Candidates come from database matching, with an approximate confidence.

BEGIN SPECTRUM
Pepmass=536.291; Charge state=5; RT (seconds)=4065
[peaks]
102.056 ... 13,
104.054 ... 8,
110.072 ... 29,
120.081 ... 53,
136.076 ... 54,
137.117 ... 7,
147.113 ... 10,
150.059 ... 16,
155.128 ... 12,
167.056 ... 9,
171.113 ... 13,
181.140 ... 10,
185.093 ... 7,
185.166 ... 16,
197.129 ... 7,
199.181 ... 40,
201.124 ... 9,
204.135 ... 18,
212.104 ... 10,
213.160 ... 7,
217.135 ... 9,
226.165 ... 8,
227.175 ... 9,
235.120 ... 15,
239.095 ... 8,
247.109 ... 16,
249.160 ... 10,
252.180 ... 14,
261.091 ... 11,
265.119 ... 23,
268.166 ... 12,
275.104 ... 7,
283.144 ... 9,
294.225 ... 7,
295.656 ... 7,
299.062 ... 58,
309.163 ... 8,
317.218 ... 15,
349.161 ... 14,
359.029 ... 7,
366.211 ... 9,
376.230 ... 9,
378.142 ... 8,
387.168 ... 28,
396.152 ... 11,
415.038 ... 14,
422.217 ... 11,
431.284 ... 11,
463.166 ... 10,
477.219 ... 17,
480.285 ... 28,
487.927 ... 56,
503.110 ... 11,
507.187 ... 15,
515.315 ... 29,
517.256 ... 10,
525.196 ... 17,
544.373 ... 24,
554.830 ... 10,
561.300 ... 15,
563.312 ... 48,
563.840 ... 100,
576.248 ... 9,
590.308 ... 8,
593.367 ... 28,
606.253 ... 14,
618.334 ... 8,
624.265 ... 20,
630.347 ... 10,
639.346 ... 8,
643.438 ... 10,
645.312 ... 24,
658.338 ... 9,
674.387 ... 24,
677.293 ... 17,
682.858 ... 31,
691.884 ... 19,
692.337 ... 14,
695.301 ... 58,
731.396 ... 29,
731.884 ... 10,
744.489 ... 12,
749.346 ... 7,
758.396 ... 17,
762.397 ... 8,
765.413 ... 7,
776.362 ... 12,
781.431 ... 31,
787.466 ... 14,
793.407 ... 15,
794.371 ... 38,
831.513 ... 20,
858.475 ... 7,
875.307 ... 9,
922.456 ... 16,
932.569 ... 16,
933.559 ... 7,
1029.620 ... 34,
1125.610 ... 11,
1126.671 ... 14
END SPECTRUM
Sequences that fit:
  EEHEVAVLGAPHNPAPPTSTVIHIR(+6.02) (99%)
Modified residues: a heavy SILAC label on R25
Theoretical neutral mass: 2676.4079 Da
Taxon: Homo sapiens
Labelled peaks: 181.140 = y1, 294.225 = y2, 431.284 = y3, 544.373 = y4, 643.438 = y5, 744.489 = y6, 831.513 = y7, 932.569 = y8, 1029.620 = y9, 515.315 = y9^2+, 1126.671 = y10, 563.840 = y10^2+, 376.230 = y10^3+, 396.152 = b3, 525.196 = b4, 624.265 = b5, 695.301 = b6, 794.371 = b7, 692.337 = b13^2+, 554.830 = y10-H2O^2+, 378.142 = b3-H2O, 507.187 = b4-H2O, 606.253 = b5-H2O, 677.293 = b6-H2O, 776.362 = b7-H2O, 102.056 = a1, 283.144 = internal NPA, 349.161 = internal PHN, 517.256 = internal PHNPA, 110.072 = Imm-H

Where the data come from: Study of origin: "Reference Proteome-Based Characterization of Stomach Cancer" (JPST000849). The sample analysed here came from Homo sapiens. The digest was prepared with trypsin. MS instrument: Q Exactive | fragmentation: HCD.